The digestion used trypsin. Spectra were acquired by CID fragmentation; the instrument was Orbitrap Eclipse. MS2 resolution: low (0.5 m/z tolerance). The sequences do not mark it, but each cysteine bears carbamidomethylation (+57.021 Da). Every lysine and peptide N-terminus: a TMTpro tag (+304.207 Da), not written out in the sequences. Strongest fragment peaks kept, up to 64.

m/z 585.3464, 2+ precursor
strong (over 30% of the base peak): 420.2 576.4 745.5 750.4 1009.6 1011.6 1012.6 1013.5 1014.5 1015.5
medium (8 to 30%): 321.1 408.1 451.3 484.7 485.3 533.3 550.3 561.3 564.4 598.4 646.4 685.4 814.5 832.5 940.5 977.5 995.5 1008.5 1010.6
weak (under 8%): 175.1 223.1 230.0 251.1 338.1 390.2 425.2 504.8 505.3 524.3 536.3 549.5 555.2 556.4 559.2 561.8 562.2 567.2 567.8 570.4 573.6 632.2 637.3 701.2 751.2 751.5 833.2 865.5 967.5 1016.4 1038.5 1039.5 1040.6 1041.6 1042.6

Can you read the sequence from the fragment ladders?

The precursor is at m/z 585.3464, its charge is 2+, and its neutral mass is 1168.678 Da.

Stepping through the y ions from the C-terminus, beginning from water plus a proton (19.018):
y1 175.1: +156.1 = R
y2 338.1: +163.0 = Y
y3 425.2: +87.1 = S
y4 524.3: +99.1 = V
y6 750.4: +226.1 = possibly E + P, or L/I + L/I (order not shown)
Going from the last y ion to the whole peptide (MH+): 419.3 = D with the terminal +304.21

Start at 1.007 (a proton) and follow the b series from the N-terminus:
b1 420.2: +419.2 = D with the terminal +304.21
b2 533.3: +113.1 = L/I
b3 646.4: +113.1 = L/I
b4 745.5: +99.1 = V
b5 832.5: +87.0 = S
b6 995.5: +163.0 = Y
(MH+ - H2O) less the final b ion: 156.2 = R

The peptide in the match is DLLVSYR, at 1168.678 Da by calculation. Telling L from I takes more than these masses.

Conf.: very high
Peak assignments: 175.1 y1, 321.1 y2-17, 338.1 y2, 420.2 b1, 425.2 y3, 505.3 a2, 524.3 y4, 533.3 b2, 576.4 precursor-18^2+, 646.4 b3, 745.5 b4, 750.4 y6, 814.5 b5-18, 832.5 b5, 977.5 b6-18, 995.5 b6